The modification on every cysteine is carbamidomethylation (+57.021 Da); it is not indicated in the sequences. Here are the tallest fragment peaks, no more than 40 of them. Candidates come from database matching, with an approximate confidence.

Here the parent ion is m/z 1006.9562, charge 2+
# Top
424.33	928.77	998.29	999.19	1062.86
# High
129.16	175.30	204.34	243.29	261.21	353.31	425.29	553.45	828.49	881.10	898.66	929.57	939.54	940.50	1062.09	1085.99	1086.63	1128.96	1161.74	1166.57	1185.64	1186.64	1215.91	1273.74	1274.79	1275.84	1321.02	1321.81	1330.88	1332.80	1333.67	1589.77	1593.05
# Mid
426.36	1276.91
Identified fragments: {"y2": 204.34, "y3": 261.21, "y4": 424.33, "y5": 553.45, "y7": 828.49, "y15(2+)": 928.77, "b7": 939.54, "b8": 1086.63, "b9": 1185.64, "b10": 1332.80, "b12": 1589.77, "y1-18": 129.16, "y3-18": 243.29, "prec-18(2+)": 998.29, "y4 isotope": 425.29, "b7 isotope": 940.50, "b9 isotope": 1186.64, "b10 isotope": 1333.67}
Proposed sequence: (ac)-DFREYADFVFQEYGGK
Estimated confidence: toss-up

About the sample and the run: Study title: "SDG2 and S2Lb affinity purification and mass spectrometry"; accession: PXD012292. The biological source of the sample is Arabidopsis thaliana. Sample details: material: seedlings; time: 10 days old. Protein cleavage by trypsin. Acquisition was done on Orbitrap Fusion. Expect fragment mass errors of up to 0.5 m/z.